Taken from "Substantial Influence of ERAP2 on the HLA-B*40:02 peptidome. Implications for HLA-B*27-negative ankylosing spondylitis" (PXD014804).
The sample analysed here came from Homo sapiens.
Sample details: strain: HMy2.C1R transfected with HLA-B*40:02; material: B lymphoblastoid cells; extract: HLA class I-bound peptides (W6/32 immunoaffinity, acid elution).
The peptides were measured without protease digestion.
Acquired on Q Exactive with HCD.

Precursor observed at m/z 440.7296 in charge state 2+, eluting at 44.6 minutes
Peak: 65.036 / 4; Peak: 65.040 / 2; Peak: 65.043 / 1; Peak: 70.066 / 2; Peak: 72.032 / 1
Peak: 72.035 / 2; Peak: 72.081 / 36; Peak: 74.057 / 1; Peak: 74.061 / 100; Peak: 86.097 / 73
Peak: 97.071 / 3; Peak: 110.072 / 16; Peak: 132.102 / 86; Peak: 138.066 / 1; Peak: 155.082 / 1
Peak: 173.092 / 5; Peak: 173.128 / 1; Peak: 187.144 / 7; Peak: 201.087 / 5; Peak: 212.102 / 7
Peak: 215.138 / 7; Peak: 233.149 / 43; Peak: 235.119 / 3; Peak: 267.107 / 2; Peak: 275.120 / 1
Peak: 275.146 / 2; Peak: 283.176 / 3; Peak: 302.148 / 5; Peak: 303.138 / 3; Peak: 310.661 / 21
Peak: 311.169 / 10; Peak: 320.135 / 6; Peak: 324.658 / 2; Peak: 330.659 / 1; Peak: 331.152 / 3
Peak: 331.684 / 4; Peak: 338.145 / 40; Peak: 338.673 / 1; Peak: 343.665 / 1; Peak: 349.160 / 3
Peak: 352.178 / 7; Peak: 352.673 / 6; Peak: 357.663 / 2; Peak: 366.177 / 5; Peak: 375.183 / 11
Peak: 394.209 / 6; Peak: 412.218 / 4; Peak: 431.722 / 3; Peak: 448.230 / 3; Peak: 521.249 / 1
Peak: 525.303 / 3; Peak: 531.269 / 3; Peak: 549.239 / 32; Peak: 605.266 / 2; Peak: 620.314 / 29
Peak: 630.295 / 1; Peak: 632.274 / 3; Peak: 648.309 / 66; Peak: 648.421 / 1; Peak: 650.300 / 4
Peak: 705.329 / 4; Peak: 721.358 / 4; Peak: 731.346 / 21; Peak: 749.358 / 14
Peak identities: 132.10 = y1; 233.15 = y2; 201.09 = b2; 338.15 = b3; 549.24 = b5; 648.31 = b6; 324.66 = b6^2; 749.36 = b7; 375.18 = b7^2; 215.14 = y2-H2O; 525.30 = y5-H2O; 331.68 = y6-H2O^2; 320.14 = b3-H2O; 630.30 = b6-H2O; 731.35 = b7-H2O; 366.18 = b7-H2O^2; 173.09 = a2; 521.25 = a5; 620.31 = a6; 721.36 = a7; 431.72 = prec-H2O^2; 212.10 = int(PN); 235.12 = int(HP); 267.11 = int(EH); 311.17 = int(PNV); 349.16 = int(HPN); 412.22 = int(PNVT); 448.23 = int(HPNV); 70.07 = P immonium; 72.08 = V immonium; 74.06 = T immonium; 86.10 = L/I immonium; 110.07 = H immonium
Assignment: AEHPNVTL (confidence 99%)
Intensity explained: 86%
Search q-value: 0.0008
Order not shown by the fragments: A1-E2, P4-N5